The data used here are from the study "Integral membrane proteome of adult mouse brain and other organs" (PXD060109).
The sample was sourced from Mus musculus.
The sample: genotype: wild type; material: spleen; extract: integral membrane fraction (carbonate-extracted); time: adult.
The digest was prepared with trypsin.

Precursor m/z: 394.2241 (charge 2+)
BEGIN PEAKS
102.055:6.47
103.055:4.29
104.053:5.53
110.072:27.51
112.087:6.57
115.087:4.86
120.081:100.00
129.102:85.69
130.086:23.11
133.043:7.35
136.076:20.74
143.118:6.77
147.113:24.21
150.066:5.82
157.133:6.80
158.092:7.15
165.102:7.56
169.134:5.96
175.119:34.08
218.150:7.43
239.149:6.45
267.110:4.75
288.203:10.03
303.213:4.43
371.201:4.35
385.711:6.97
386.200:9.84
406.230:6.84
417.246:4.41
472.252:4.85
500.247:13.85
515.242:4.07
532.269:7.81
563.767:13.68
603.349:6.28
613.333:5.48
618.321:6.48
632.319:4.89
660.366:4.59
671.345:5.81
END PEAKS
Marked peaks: no ion series assigned
Proposed sequence: unassigned